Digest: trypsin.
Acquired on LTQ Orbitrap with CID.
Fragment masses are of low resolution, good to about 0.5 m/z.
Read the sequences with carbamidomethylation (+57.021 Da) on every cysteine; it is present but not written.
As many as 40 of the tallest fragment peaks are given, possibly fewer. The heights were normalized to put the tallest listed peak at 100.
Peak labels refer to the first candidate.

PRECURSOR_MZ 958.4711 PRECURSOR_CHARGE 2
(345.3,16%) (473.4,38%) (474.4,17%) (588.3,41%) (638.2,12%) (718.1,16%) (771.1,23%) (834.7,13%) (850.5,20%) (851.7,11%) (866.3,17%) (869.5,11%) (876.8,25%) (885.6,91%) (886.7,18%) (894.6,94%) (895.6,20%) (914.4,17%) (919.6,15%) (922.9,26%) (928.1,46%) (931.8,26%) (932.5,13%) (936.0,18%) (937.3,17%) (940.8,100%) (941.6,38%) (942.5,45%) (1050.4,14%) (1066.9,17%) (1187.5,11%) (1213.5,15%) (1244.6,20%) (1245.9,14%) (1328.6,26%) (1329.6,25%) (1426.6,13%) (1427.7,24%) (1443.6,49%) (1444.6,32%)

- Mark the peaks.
  y4 473.4 | y5 588.3 | y14-H2O^2 771.1 | y7 850.5 | b9 866.3 | b17^2 885.6 | y8-NH3 932.5 | y10 1187.5 | b12 1213.5 | y11 1244.6 | b13 1328.6 | b13 isotope 1329.6 | b14-NH3 1426.6 | b14 1443.6 | b14 isotope 1444.6

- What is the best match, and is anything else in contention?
  VNSGENAGHTVFDDIGRK
P(correct): 99%

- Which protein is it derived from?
  Adenylosuccinate synthetase (Tb11.02.1120, Q386E7), residues 97 to 114.

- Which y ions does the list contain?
  y4, y5, y7, y10 and y11.

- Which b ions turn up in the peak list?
  b9, b12, b13, b14 and b17.